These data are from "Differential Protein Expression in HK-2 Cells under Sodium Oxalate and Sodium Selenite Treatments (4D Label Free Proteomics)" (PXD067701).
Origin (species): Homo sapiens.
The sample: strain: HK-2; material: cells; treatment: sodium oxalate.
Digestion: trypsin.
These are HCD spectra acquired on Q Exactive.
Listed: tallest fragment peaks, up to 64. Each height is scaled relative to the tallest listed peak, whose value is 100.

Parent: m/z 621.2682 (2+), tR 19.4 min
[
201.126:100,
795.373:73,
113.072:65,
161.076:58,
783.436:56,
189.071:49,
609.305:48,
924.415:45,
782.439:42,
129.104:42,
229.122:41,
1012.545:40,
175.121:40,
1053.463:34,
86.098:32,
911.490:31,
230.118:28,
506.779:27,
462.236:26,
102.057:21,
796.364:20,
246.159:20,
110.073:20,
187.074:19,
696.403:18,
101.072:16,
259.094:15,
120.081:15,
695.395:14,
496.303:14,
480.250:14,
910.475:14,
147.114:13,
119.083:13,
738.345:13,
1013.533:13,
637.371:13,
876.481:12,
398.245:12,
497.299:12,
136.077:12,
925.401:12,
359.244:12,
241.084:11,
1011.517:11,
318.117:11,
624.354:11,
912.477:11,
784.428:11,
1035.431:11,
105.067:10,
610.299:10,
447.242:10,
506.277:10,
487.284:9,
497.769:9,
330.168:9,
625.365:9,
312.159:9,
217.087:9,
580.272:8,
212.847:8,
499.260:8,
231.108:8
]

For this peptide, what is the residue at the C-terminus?
Arginine, i.e. R.

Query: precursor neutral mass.
Take the m/z, subtract 1.00728, multiply what remains by 2, and you get 1240.522 Da.

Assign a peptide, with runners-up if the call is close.
GMEEGEFSEAR
Match confidence: 99%

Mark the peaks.
795.373 y7+, 161.076 a2+, 189.071 b2+, 609.305 y5+, 924.415 y8+, 175.121 y1+, 1053.463 y9+, 462.236 y4+, 102.057 imm(E), 246.159 y2+, 120.081 imm(F), 738.345 y6+, 318.117 b3+